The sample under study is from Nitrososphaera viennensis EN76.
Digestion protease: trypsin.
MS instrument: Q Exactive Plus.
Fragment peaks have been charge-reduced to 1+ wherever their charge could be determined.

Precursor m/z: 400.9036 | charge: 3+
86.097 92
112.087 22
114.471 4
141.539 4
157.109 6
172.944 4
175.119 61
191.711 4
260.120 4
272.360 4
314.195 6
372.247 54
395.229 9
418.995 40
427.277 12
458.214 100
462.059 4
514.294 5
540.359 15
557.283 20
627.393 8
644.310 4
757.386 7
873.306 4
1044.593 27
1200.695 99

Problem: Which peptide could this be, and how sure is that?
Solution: RWDVSLIRR [0.99]

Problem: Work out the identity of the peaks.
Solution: y1 +R = 175.12, y6 2+ = 372.25, y8 +WD = 1044.59, b3 +RWD = 458.21, b4 +V = 557.28, b5 +S = 644.31, y1-H2O = 157.11, y2-NH3 = 314.20, y3-NH3 = 427.28, y4-NH3 = 540.36, y5-NH3 = 627.39, precursor-NH3 3+ = 395.23, precursor = 1200.70, imm(L/I) = 86.10, imm(R-NH3) = 112.09

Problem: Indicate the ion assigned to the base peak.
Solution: The peak at m/z 458.214 is b3: the first 3 residues (RWD), charge 1+.

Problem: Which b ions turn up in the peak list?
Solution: b3, b4 and b5.

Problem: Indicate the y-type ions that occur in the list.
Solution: y1, y6 and y8.

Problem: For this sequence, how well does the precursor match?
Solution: Since the calculated m/z is 400.9035, the error works out to +0.2 ppm.